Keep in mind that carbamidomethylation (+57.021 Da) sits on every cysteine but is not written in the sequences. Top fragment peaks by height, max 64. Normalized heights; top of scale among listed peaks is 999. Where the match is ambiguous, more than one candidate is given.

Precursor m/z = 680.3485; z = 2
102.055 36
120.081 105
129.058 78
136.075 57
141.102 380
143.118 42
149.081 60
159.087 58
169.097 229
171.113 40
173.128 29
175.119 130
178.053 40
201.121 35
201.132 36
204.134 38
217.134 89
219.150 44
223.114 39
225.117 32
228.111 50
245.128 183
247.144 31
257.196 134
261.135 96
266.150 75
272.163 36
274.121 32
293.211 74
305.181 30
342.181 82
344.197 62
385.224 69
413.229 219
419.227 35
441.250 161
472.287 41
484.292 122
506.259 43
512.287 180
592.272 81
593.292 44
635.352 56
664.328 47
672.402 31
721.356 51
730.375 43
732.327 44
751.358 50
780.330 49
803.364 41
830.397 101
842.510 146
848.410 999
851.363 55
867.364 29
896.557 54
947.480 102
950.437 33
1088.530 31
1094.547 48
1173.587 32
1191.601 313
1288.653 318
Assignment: APPFVPSASSNTGK [high]
Modifications: none; Monoisotopic mass: 1358.6830 Da; Precursor mass error: -0.4 ppm; Matched intensity: 64%; Bond coverage: 12 of 13; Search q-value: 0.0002; Source protein: THO complex subunit 2 (LOC112288566, A0A7I4A9D6); Location: 1300-1313; Precursor neutral mass: 1358.682 Da; Residues the ladder does not order: G13-K14
Peak assignments: 120.08 -> imm. F, 141.10 -> a2, 169.10 -> b2, 204.13 -> y2, 217.13 -> int PF-CO, 219.15 -> int FV-CO, 245.13 -> int PF, 247.14 -> int FV, 266.15 -> b3, 305.18 -> y3, 342.18 -> int PPF, 344.20 -> int PFV, 419.23 -> y4, 441.25 -> int PPFV, 484.29 -> a5, 506.26 -> y5, 512.29 -> b5, 593.29 -> y6, 664.33 -> y7, 751.36 -> y8, 830.40 -> y9-H2O, 848.41 -> y9, 947.48 -> y10, 1094.55 -> y11, 1173.59 -> y12-H2O, 1191.60 -> y12, 1288.65 -> y13

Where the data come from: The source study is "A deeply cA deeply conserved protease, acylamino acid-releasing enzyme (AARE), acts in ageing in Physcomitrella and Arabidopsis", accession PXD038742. Sample details: organism: Physcomitrella patens. Digest: trypsin. The data come from Q Exactive.